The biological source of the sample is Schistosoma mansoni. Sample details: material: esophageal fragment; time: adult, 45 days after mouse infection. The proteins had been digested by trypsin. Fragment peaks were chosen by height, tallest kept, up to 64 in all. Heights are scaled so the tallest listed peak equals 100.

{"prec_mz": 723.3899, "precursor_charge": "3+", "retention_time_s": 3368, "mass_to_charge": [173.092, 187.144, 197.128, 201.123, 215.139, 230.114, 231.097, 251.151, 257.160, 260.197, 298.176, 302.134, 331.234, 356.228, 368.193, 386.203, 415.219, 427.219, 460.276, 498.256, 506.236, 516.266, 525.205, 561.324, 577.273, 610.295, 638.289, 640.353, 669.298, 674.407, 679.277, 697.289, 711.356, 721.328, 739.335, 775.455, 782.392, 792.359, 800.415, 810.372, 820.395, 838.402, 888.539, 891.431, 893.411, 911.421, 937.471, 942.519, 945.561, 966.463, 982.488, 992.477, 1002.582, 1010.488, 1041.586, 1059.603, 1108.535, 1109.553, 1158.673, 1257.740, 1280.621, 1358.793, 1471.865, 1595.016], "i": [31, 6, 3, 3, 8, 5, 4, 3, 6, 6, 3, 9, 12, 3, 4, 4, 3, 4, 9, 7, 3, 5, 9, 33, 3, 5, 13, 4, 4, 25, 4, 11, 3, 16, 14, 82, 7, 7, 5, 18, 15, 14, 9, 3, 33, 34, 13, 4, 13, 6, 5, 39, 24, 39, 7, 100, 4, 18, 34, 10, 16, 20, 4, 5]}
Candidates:
- TAGSAGDHLTVVGGGITLTEALK	almost certain
PTMs: none
Calculated mass: 2167.1485 Da
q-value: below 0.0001
Fragment annotation:
173.092  b2
187.144  LT-CO internal
197.128  LT-H2O internal
201.123  TV internal
215.139  LT internal
230.114  b3
231.097  TE internal
251.151  HL internal
260.197  y2
302.134  TEA internal
331.234  y3
415.219  LTEA internal
460.276  y4
561.324  y5
669.298  a8
674.407  y6
679.277  b8-H2O
697.289  b8
775.455  y7
792.359  b9-H2O
810.372  b9
888.539  y8
893.411  b10-H2O
911.421  b10
945.561  y9
982.488  a11
992.477  b11-H2O
1002.582  y10
1010.488  b11
1041.586  y11-H2O
1059.603  y11
1109.553  b12
1158.673  y12
1257.740  y13
1280.621  b15
1358.793  y14
1471.865  y15